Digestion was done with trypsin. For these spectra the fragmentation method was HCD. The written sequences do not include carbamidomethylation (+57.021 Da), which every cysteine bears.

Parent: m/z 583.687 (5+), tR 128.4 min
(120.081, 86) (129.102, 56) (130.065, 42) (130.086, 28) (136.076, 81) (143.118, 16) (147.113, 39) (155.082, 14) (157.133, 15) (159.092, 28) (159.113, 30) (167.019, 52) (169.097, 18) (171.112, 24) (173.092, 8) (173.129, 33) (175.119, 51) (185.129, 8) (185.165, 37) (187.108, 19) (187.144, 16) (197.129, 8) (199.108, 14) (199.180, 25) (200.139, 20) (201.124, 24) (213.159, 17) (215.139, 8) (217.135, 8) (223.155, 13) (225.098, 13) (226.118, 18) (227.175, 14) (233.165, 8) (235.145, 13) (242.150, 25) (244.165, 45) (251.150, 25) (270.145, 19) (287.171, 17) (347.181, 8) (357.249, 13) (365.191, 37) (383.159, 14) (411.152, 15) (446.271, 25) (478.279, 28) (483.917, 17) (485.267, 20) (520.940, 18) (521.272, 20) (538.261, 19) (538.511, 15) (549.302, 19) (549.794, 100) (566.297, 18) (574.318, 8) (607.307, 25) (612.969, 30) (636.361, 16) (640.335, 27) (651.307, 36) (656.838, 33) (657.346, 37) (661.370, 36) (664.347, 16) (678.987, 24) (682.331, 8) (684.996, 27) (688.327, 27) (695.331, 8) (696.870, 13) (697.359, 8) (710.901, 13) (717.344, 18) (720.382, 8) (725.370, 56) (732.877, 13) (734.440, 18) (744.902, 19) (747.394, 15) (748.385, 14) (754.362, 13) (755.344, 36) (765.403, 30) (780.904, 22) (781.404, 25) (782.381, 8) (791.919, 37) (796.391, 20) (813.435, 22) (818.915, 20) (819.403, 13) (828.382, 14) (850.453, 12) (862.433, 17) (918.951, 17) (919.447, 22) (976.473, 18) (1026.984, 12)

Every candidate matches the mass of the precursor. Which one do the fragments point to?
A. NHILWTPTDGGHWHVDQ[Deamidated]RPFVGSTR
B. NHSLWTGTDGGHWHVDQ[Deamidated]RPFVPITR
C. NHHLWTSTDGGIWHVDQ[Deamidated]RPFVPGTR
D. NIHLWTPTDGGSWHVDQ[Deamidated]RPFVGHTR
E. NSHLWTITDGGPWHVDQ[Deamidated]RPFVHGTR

D: NIHLWTPTDGGSWHVDQ[Deamidated]RPFVGHTR. Matched b and y ions by option: 12 for A, 1 for B, 2 for C, 19 for D and 9 for E.

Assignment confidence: very high, 99%
Annotation: 120.081 (F immonium); 159.092 (W immonium); 175.119 (y1); 200.139 (a2); 347.181 (b3-H2O); 365.191 (b3); 478.279 (b4); 483.917 (y12(3+)); 485.267 (y8(2+)); 538.261 (y23(5+)); 549.794 (y9(2+)); 607.307 (y10(2+)); 612.969 (y16(3+)); 636.361 (a5); 651.307 (y17(3+)); 656.838 (y11(2+)); 657.346 (y11(2+) iso1); 664.347 (b5); 684.996 (y18(3+)); 717.344 (y19(3+)); 725.370 (y12(2+)); 747.394 (b6-H2O); 748.385 (b6-NH3); 765.403 (b6); 813.435 (y7); 918.951 (y16(2+)); 919.447 (y16(2+) iso1); 976.473 (y17(2+)); 1026.984 (y18(2+))